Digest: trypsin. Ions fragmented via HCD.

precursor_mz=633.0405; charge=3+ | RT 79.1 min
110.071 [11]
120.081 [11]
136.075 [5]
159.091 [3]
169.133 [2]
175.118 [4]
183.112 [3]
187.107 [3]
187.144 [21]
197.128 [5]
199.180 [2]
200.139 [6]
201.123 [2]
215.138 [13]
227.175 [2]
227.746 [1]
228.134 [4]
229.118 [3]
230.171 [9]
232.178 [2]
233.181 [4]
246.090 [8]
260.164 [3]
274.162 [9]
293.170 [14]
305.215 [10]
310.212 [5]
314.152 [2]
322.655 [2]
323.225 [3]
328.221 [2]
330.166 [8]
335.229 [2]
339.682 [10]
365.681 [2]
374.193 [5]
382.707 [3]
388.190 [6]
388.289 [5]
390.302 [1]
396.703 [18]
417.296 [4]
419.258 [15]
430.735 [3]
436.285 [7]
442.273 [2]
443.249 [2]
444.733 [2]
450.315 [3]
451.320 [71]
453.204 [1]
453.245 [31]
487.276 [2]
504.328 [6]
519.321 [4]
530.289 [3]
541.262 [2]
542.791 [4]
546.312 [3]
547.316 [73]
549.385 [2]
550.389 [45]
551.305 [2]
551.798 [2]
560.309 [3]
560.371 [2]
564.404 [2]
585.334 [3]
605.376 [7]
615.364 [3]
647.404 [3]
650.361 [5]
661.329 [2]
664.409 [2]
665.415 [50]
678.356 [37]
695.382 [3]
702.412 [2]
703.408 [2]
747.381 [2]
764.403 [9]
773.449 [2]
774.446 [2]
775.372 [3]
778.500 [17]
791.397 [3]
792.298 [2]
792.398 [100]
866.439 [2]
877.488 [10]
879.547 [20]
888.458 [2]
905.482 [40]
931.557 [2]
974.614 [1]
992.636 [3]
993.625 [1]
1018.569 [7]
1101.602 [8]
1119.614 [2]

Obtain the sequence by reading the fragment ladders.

Precursor: m/z 633.0405; charge: 3+; neutral mass: 1896.100 Da.

y series (read from the C-terminus; start 19.018, water plus a proton):
y1 451.320: +432.302 = K(+304.21)
y2 550.389: +99.069 = V
y3 665.415: +115.026 = D
y4 778.500: +113.085 = L/I
y5 879.547: +101.047 = T
y6 992.636: +113.089 = L/I
From the last y ion to the intact peptide (MH+): 904.47 = a stretch that the mass alone does not identify

Reading from the N-terminal end, the b series starts at a proton (1.007):
b1 419.258: +418.251 = N with the terminal +304.21
b2 547.316: +128.058 = Q
b3 678.356: +131.040 = M
b4 792.398: +114.042 = N
b5 905.482: +113.084 = L/I
b6 1018.569: +113.087 = L/I
b7 1119.614: +101.045 = T

Sequence matched: [TMTpro]-NQMNLLTLDVK[TMTpro] (theoretical mass 1896.100 Da). Telling L from I takes more than these masses.

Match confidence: near certain, 99%
Interpreted peaks: 451.320 [y1], 550.389 [y2], 665.415 [y3], 778.500 [y4], 879.547 [y5], 992.636 [y6], 419.258 [b1], 547.316 [b2], 678.356 [b3], 792.398 [b4], 905.482 [b5], 1018.569 [b6], 1119.614 [b7], 647.404 [y3-H2O], 974.614 [y6-H2O], 530.289 [b2-NH3], 661.329 [b3-NH3], 775.372 [b4-NH3], 888.458 [b5-NH3], 1101.602 [b7-H2O], 519.321 [a2], 650.361 [a3], 764.403 [a4], 877.488 [a5], 187.144 [int. LT-CO], 197.128 [int. LT-H2O], 199.180 [int. LL-CO], 200.139 [int. NL-CO], 201.123 [int. LD-CO], 215.138 [int. LT], 227.175 [int. LL], 228.134 [int. NL], 229.118 [int. LD], 246.090 [int. MN], 310.212 [int. LLT-H2O], 328.221 [int. LLT], 330.166 [int. TLD], 443.249 [int. LTLD], 305.215 [intact tag]